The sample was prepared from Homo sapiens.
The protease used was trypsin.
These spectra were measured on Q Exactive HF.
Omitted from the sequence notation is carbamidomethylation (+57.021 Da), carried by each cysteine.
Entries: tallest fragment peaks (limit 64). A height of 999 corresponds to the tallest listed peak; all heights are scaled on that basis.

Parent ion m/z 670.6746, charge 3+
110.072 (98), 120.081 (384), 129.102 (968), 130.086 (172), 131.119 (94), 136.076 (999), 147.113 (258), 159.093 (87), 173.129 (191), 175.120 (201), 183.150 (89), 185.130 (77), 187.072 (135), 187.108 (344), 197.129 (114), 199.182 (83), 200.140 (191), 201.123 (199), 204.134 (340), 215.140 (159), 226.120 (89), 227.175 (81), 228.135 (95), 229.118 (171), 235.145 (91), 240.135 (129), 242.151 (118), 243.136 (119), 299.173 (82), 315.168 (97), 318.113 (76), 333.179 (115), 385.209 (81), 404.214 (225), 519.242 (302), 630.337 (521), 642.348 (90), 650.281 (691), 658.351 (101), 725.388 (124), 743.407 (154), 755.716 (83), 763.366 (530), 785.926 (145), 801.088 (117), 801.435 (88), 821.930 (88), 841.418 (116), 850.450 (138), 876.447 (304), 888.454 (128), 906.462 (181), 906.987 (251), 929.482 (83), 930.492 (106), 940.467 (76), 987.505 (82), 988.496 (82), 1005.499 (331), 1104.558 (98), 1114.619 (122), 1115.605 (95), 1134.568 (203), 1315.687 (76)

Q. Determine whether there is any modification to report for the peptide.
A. None to report.

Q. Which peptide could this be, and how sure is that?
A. EKVGEVTYVELLMDAEGK
Estimated confidence: 99%

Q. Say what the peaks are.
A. {"147.113": "y1", "204.134": "y2", "333.179": "y3", "404.214": "y4", "519.242": "y5", "650.281": "y6", "763.366": "y7", "876.447": "y8", "1005.499": "y9", "1104.558": "y10", "642.348": "b6", "906.462": "b8", "1134.568": "b10", "129.102": "y1-H2O", "130.086": "y1-NH3", "187.108": "y2-NH3", "315.168": "y3-H2O", "240.135": "b2-H2O", "725.388": "b7-H2O", "888.454": "b8-H2O", "987.505": "b9-H2O", "988.496": "b9-NH3", "173.129": "int(VT-CO)", "187.072": "int(GE)", "199.182": "int(LL-CO)", "201.123": "int(VT)", "215.140": "int(EL-CO)", "227.175": "int(LL)", "229.118": "int(EV)", "243.136": "int(EL)", "318.113": "int(MDA)", "385.209": "int(VGEV)", "136.076": "imm. Y"}

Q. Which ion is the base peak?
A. The identity of the m/z 136.076 peak is imm. Y: the immonium ion of tyrosine.

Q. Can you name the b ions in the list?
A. b6, b8 and b10.

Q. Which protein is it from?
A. Heterogeneous nuclear ribonucleoprotein M (HNRNPM, P52272), residues 93 to 110.

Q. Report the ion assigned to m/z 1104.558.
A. The m/z 1104.558 peak is y10, meaning the last 10 residues (VELLMDAEGK), charge 1+.